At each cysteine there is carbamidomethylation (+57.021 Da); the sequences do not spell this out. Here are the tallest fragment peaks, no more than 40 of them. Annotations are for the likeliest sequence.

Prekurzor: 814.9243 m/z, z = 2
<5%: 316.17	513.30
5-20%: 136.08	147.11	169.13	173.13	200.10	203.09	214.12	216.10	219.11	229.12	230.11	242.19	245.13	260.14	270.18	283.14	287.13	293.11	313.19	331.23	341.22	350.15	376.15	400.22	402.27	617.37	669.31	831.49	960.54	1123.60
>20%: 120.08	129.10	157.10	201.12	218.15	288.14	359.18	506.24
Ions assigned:
* 218.15 = y2 +KA
* 331.23 = y3 +I
* 402.27 = y4 +A
* 617.37 = y6 +SQ
* 831.49 = y8 +TI
* 960.54 = y9 +E
* 1123.60 = y10 +Y
* 157.10 = b1 +(carb)-L
* 288.14 = b2 +M
* 359.18 = b3 +A
* 506.24 = b4 +F
* 669.31 = b5 +Y
* 201.12 = y2-NH3
* 513.30 = y5-NH3
* 129.10 = a1
* 260.14 = a2
* 200.10 = int(QA)
* 203.09 = int(MA)
* 216.10 = int(SQ)
* 219.11 = int(AF)
* 242.19 = int(IK)
* 287.13 = int(SQA)
* 293.11 = int(YE)
* 313.19 = int(QAI)
* 350.15 = int(MAF)
* 400.22 = int(ISQA)
* 120.08 = imm F
* 136.08 = imm Y
Matches:
  (carb)-LMAFYETISQAIKA (fairly high)
Mods: carbamylation on the N-terminus
Calculated mass: 1627.8280 Da
Precursor error: +3.7 ppm
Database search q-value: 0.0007

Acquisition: The proteins underwent trypsin digestion. MS instrument: Q Exactive | fragmentation: HCD.